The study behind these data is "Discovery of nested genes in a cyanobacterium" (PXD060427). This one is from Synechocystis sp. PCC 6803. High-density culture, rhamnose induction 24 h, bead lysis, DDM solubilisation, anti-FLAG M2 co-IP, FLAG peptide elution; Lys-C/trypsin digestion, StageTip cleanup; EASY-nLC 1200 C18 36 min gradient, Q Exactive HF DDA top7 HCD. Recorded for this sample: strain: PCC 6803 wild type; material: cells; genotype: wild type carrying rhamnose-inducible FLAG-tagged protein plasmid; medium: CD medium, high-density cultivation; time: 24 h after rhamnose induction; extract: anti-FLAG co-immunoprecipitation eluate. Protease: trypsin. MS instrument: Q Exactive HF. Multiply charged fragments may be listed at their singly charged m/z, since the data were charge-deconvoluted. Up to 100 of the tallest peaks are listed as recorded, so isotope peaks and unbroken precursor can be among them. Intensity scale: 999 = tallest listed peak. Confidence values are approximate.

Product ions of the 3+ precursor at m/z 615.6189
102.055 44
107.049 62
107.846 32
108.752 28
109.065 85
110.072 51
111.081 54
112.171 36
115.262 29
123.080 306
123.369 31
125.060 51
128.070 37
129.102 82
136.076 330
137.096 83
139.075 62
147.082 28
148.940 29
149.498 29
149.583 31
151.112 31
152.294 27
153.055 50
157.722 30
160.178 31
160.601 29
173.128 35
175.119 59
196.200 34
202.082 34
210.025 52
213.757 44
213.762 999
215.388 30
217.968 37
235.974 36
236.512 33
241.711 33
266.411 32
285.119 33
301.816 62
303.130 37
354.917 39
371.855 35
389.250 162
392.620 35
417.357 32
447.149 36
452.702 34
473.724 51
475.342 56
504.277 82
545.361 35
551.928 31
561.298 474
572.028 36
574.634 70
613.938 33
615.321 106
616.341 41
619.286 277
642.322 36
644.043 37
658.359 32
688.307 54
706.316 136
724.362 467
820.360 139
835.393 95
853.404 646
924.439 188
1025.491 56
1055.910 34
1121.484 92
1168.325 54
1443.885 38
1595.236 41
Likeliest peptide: M[Oxidation]RDSISNTAEYGDLTR
Confidence: high
Mods: oxidation on M1
Formula: C74H121N23O30S
Calculated mass: 1843.8370 Da
Share of listed intensity explained: 48%
Protein: Ketol-acid reductoisomerase (NADP(+)) (ilvC, P29107)
Residues: 247-262
Neutral mass: 1843.835 Da
Ion assignments: 102.055 = imm E, 136.076 = imm Y, 175.119 = y1, 202.082 = internal SN, 285.119 = internal SNT-H2O, 303.130 = internal SNT, 389.250 = y3, 504.277 = y4, 561.298 = y5, 619.286 = b5, 642.322 = b6-CH4SO, 688.307 = b6-H2O, 706.316 = b6, 724.362 = y6, 820.360 = b7, 835.393 = y7-H2O, 853.404 = y7, 924.439 = y8, 1025.491 = y9, 1121.484 = b10